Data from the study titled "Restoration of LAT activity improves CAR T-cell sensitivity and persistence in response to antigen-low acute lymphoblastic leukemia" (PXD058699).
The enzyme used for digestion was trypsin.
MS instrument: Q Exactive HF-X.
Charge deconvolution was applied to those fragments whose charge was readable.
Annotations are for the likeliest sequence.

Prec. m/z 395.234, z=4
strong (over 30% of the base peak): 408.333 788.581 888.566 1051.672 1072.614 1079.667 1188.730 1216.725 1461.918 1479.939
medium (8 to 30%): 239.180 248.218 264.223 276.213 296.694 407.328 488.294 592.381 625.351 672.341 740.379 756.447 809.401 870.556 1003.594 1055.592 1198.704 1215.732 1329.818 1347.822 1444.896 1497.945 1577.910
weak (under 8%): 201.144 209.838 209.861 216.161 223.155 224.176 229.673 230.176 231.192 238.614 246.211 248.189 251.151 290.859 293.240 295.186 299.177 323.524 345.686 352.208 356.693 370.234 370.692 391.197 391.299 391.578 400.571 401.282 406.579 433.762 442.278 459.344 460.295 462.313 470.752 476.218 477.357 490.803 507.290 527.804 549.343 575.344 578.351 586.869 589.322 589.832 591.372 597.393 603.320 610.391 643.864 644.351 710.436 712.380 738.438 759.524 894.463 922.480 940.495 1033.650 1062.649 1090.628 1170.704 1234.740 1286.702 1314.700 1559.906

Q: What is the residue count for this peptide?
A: Number of residues: 12.

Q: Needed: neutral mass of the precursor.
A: Result 1576.907 Da; calc: (m/z − 1.00728) × 4.

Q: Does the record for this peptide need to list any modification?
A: Yes, a heavy SILAC label on R1, a SILAC label on K3, phosphorylation on S4, a heavy SILAC label on R7 and a SILAC label on K12.

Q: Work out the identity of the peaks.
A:
y2: 264.223
y3: 401.282
y3^2+: 201.144
y6: 759.524
y7: 888.566
y8: 1003.594
b2: 276.213
b3: 408.333
b5^2+: 345.686
b9^2+: 589.322
b10: 1314.700
y2-H2O: 246.211
y7-H2O: 870.556
y9-H3PO4: 1072.614
b4-H3PO4: 477.357
b4-H3PO4^2+: 239.180
b5-H3PO4: 592.381
b5-H2O: 672.341
b5-H3PO4^2+: 296.694
b7-H3PO4^2+: 442.278
b8-H3PO4^2+: 490.803
b9-H3PO4: 1079.667
b10-H3PO4: 1216.725
b11-H3PO4: 1329.818
a2: 248.218
a10: 1286.702
precursor: 1577.910
HI-CO internal: 223.155
HI internal: 251.151
ER(+6)PV internal: 488.294

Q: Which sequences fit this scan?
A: R(+6)LK(+4)S(ph)DER(+6)PVHIK(+4)
Confidence: 99%

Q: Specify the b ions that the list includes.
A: b2, b3, b5, b9 and b10.

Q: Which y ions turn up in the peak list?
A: y2, y3, y6, y7 and y8.